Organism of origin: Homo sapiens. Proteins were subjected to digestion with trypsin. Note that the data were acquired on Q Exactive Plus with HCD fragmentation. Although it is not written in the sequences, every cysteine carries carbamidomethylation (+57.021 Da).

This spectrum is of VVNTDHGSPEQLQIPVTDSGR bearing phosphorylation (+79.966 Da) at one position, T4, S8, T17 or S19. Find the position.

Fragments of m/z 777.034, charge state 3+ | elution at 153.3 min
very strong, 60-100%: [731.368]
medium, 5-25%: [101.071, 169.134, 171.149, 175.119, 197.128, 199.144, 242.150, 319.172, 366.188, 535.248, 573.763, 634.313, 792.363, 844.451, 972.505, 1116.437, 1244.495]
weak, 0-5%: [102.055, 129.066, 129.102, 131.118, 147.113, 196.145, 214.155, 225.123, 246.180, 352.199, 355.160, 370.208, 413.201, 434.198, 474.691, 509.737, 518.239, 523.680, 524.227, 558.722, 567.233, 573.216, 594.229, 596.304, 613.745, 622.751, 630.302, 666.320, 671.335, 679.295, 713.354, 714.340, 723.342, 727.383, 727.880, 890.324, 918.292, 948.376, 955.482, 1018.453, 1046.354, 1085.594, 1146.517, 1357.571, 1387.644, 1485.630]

Evidence: b6 at 666.320 and b7 at 723.342. Fits S8. Does not fit T4. On the basis of y5 at 535.248, y7 at 731.368 and y8 at 844.451, the site that fits is S8, not T17. Judged by y3 at 319.172, y5 at 535.248 and y7 at 731.368, the fit is to S8 and not to S19. The peptide is VVNTDHGS[Phospho]PEQLQIPVTDSGR; the site is S8.

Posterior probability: 99%
Peak identities: 175.119 -> y1, 319.172 -> y3, 434.198 -> y4, 535.248 -> y5, 634.313 -> y6, 731.368 -> y7, 366.188 -> y7++, 844.451 -> y8, 972.505 -> y9, 1085.594 -> y10, 199.144 -> b2, 666.320 -> b6, 723.342 -> b7, 1116.437 -> b10, 558.722 -> b10++, 1244.495 -> b11, 622.751 -> b11++, 1357.571 -> b12, 679.295 -> b12++, 1485.630 -> b13, 713.354 -> y7-H2O, 714.340 -> y7-NH3, 955.482 -> y9-NH3, 792.363 -> b8-H3PO4, 1018.453 -> b10-H3PO4, 509.737 -> b10-H3PO4++, 1146.517 -> b11-H3PO4, 573.763 -> b11-H3PO4++, 613.745 -> b11-H2O++, 630.302 -> b12-H3PO4++, 171.149 -> a2, 169.134 -> internal-PV-CO, 197.128 -> internal-PV, 214.155 -> internal-QL-CO, 242.150 -> internal-QL, 355.160 -> internal-PEQ, 370.208 -> internal-QLQ, 413.201 -> internal-PVTD, 596.304 -> internal-PEQLQ, 101.071 -> immonium Q, 102.055 -> immonium E